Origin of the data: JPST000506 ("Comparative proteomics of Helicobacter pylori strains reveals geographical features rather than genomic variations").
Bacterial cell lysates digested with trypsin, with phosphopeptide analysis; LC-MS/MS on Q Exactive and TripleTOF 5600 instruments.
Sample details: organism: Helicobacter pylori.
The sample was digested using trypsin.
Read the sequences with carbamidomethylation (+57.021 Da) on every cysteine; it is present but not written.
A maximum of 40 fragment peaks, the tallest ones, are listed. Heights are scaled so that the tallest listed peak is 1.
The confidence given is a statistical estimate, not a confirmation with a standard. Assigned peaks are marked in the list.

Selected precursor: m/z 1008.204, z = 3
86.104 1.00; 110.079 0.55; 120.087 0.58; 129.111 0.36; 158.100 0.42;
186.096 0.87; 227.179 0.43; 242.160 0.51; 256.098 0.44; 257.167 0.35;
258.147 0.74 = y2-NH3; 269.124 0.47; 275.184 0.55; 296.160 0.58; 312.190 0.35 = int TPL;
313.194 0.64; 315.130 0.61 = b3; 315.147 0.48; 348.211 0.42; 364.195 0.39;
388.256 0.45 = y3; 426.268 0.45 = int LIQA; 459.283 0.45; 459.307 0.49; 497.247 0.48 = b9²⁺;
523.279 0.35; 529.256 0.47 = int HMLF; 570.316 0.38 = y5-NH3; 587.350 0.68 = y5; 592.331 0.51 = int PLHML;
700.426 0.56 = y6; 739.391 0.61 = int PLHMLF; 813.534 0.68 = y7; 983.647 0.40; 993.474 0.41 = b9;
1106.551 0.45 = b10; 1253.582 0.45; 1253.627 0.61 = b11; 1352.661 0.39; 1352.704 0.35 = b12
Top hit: NAEVTPLHMLFVMLNNSQGILIQALQK - 90%
Mods: none; Calculated mass: 3021.6144 Da; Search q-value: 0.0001